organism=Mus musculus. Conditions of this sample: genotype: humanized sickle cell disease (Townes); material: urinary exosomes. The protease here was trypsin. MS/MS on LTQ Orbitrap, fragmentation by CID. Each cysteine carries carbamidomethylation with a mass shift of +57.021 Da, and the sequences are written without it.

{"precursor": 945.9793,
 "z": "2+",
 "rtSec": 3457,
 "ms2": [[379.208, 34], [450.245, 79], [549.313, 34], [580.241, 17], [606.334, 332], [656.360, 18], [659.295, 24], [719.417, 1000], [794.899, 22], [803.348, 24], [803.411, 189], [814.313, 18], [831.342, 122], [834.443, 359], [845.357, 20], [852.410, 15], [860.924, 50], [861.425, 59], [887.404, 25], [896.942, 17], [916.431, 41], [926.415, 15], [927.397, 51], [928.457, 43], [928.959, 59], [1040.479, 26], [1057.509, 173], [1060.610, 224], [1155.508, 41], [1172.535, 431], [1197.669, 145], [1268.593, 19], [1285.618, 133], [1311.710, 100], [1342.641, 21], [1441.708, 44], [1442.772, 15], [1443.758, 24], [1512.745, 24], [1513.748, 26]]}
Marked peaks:
m/z 379.208: y3 +GFR
m/z 450.245: y4 +A
m/z 549.313: y5 +V
m/z 606.334: y6 +G
m/z 719.417: y7 +I
m/z 834.443: y8 +D
m/z 1060.610: y10 +LI
m/z 1197.669: y11 +H
m/z 1311.710: y12 +N
m/z 656.360: y12++
m/z 803.411: y14++ +YM
m/z 860.924: y15++ +D
m/z 580.241: b5
m/z 831.342: b7 +NH
m/z 1057.509: b9 +LI
m/z 1172.535: b10 +D
m/z 1285.618: b11 +I
m/z 1342.641: b12 +G
m/z 1441.708: b13 +V
m/z 1512.745: b14 +A
m/z 794.899: y14-NH3++
m/z 852.410: y15-NH3++
m/z 814.313: b7-NH3
m/z 926.415: b8-H2O
m/z 927.397: b8-NH3
m/z 1040.479: b9-NH3
m/z 1155.508: b10-NH3
m/z 1268.593: b11-NH3
m/z 803.348: a7
m/z 861.425: y15++ isotope
m/z 1513.748: b14 isotope
Top candidate: VADYMNHLIDIGVAGFR
Reliability: 0.99
PTMs: none
Formula: C85H131N23O24S
Calculated monoisotopic mass: 1889.9458 Da
Bonds covered: 11 of 16
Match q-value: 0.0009
Precursor neutral mass: 1889.944 Da
Residues whose order the peaks leave open: V1-A2, Y4-M5, G15-R17